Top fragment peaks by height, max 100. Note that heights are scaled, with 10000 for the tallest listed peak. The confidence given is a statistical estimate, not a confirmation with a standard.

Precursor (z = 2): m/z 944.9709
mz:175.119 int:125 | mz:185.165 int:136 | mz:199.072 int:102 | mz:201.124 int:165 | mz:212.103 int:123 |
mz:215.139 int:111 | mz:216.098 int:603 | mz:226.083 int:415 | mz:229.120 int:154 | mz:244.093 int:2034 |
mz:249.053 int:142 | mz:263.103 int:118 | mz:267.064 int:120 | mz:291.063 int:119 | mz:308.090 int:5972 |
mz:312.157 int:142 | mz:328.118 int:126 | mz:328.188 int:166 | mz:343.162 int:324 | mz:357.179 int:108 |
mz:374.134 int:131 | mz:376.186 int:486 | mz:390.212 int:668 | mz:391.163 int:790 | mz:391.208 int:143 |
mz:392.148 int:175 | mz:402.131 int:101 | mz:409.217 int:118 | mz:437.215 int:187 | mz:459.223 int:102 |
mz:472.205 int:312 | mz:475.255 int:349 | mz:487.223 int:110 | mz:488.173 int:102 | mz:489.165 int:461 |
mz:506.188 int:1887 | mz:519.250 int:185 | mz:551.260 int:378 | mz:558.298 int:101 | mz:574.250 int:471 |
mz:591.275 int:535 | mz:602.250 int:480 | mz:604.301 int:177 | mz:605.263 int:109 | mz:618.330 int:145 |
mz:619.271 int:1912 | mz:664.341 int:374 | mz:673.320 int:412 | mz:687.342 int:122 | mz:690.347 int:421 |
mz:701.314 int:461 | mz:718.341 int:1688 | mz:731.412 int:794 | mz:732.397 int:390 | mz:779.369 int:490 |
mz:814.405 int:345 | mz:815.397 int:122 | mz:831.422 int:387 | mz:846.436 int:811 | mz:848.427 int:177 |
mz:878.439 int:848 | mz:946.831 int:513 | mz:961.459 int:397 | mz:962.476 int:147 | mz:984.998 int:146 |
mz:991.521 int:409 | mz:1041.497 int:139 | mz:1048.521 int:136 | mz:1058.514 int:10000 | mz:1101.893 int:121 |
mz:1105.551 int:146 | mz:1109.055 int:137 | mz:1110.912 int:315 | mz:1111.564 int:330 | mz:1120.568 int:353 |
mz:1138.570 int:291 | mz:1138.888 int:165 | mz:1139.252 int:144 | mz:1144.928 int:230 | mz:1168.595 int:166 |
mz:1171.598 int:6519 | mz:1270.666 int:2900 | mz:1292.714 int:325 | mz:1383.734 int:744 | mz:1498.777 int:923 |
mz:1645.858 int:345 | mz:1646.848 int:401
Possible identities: {"NEFDLVLPDDLVEGSAR": "99%"}
Modifications: none
Calculated monoisotopic mass: 1887.9214 Da
Precursor mass error: +3.1 ppm
Explained intensity: 70%
Cleavages seen: 13 of 16
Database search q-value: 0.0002
Stretches of unproven order: N1-E2, G14-A16
Labelled peaks: y1 (175.12), y4 (390.21), y5 (519.25), y6 (618.33), y7 (731.41), y8 (846.44), y9 (961.46), y10 (1058.51), y11 (1171.60), y12 (1270.67), y13 (1383.73), y14 (1498.78), y15 (1645.86), b2 (244.09), b3 (391.16), b4 (506.19), b5 (619.27), b6 (718.34), b7 (831.42), y10-17 (1041.50), b2-18 (226.08), b3-17 (374.13), b4-18 (488.17), b4-17 (489.17), b5-17 (602.25), b6-17 (701.31), b7-17 (814.41), a2 (216.10), a5 (591.28), a6 (690.35), int. DL-28 (201.12), int. DL (229.12), int. FD (263.10), int. DLV (328.19), int. FDL (376.19), int. EFD (392.15), int. FDLV (475.26), y15+i (1646.85)

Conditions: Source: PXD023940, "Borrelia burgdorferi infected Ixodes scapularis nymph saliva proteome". Sample conditions: organism: Ixodes scapularis; material: saliva. Peptides were generated by digestion with trypsin. Instrument: Q Exactive.